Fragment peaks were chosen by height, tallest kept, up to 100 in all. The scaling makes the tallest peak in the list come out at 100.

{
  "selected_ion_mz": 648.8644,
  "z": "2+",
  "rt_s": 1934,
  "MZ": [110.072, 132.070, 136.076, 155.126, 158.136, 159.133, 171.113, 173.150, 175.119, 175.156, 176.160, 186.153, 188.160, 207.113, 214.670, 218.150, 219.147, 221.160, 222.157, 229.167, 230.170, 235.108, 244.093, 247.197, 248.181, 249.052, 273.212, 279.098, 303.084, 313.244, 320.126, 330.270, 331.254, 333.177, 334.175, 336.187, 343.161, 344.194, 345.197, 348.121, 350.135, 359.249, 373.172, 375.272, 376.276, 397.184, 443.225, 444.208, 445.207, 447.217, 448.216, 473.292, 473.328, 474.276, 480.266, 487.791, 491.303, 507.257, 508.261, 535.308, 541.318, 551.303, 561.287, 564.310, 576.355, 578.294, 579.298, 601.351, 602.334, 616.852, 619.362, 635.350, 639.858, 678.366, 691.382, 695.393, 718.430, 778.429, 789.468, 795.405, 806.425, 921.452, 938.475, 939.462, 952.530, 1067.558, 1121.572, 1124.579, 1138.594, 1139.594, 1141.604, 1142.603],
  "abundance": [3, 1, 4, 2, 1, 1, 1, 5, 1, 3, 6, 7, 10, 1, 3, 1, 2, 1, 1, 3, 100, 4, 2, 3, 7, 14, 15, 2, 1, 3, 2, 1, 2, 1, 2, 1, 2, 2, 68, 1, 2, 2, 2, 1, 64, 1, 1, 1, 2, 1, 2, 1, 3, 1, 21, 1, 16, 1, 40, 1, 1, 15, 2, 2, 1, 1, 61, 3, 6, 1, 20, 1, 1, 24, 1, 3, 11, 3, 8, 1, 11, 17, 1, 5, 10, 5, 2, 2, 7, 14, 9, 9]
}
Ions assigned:
y1 +K(tmt): 376.276
y2 +D: 491.303
y3 +Q: 619.362
y4 +V: 718.430
y5 +A: 789.468
y6 +Y: 952.530
b1 +(tmt)-D: 345.197
b2 +Y: 508.261
b3 +A: 579.298
b4 +V: 678.366
b5 +Q: 806.425
b6 +D: 921.452
y1-NH3: 359.249
y2-H2O: 473.292
y2-NH3: 474.276
y3-H2O: 601.351
y3-NH3: 602.334
b3-H2O: 561.287
a2: 480.266
a3: 551.303
a5: 778.429
p-H2O^2: 639.858
int AV: 171.113
int YA-CO: 207.113
int YA: 235.108
int QD: 244.093
int YAV: 334.175
int VQD: 343.161
imm. Y: 136.076
tag ion: 230.170
Match: (tmt)-DYAVQDK(tmt)
Probability correct: 0.99
Other contenders: none
Calculated mass: 1295.7127 Da
Explained intensity: 73%
Protein match: Alanine--tRNA ligase (PF3D7_1367700, Q8ID31)
Precursor neutral mass: 1295.714 Da
Residues whose order the peaks leave open: none

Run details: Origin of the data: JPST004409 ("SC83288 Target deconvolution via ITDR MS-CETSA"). The sample was taken from Plasmodium falciparum. The proteins had been digested by trypsin. Which instrument and fragmentation? Q Exactive and HCD.